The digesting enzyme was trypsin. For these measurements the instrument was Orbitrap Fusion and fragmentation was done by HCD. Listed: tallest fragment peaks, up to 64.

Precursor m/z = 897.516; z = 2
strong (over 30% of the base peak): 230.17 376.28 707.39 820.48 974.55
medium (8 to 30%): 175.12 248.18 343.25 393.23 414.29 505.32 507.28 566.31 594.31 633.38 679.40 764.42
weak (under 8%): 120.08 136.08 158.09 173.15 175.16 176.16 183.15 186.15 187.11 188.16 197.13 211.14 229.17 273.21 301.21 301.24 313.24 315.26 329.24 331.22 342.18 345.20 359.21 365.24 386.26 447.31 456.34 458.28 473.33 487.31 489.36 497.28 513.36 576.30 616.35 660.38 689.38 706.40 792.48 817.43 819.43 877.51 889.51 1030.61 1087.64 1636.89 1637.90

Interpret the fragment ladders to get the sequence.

Precursor m/z 897.516, charge 2+, neutral mass 1793.017 Da.

y ladder (C-terminus first), start = water + proton (19.018):
y1 376.28: +357.26 = K(+229.16)
y2 505.32: +129.04 = E
y3 633.38: +128.06 = Q
y4 764.42: +131.04 = M
y5 877.51: +113.09 = L/I
y6 974.55: +97.04 = P
y7 1087.64: +113.09 = L/I
Final y -> MH+: 706.38 = residues not identified by this step

b ladder as read from the N-terminus, with a proton (1.007) as the base:
b1 393.23: +392.22 = Y with the terminal +229.16
b2 507.28: +114.05 = N
b3 594.31: +87.03 = S
b4 707.39: +113.08 = L/I
b5 820.48: +113.09 = L/I
b7 1030.61: +210.13 = maybe L/I + P; order not shown

Record: peptide (+229.16)-YNSLIPIMQEK(+229.16), matched; mass 1793.016 Da, calculated. The mass differences alone cannot distinguish L from I.

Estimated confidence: very high
Marked peaks: 136.08 -> imm Y; 183.15 -> internal IP-CO; 211.14 -> internal IP; 230.17 -> tag ion; 342.18 -> internal PIM; 365.24 -> a(1); 376.28 -> y(1); 393.23 -> b(1); 487.31 -> y(2)-H2O; 505.32 -> y(2); 507.28 -> b(2); 566.31 -> a(3); 576.30 -> b(3)-H2O; 594.31 -> b(3); 616.35 -> y(3)-NH3; 633.38 -> y(3); 679.40 -> a(4); 689.38 -> b(4)-H2O; 707.39 -> b(4); 764.42 -> y(4); 792.48 -> a(5); 820.48 -> b(5); 877.51 -> y(5); 974.55 -> y(6); 1030.61 -> b(7); 1087.64 -> y(7)